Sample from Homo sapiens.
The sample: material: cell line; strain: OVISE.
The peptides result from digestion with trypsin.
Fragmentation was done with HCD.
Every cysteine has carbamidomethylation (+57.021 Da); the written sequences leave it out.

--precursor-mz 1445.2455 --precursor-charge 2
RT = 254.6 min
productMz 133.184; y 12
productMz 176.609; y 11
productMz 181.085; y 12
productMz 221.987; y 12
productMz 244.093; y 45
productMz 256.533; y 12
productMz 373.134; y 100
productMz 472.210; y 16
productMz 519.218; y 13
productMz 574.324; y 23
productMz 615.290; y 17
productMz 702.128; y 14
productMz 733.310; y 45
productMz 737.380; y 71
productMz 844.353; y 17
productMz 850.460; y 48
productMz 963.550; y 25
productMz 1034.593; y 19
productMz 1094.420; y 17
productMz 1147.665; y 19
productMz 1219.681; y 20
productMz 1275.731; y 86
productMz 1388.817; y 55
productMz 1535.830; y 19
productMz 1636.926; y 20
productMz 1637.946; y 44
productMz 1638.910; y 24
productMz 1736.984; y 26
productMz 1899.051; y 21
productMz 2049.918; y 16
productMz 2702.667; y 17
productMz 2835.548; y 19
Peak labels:
b2	244.093
b3	373.134
b4	472.210
internal NFQE	519.218
y5	574.324
b6	733.310
y6	737.380
b7-NH3	844.353
y7	850.460
y8	963.550
y9	1034.593
y10	1147.665
y12	1275.731
y13	1388.817
y15	1636.926
y17	1899.051
Interpretation: DQEVNFQEYVTFLGALALIYNEALK via the M+1 peak
Assignment confidence: good, 90%
Explained intensity: 68%
Protein's organism: Homo sapiens
Neutral mass: 2888.476 Da (M+1 peak)
Residues the ladder does not order: D1-Q2, N5-F6, Q7-E8, Y9-V10, T11-F12, G14-A15, N21-K25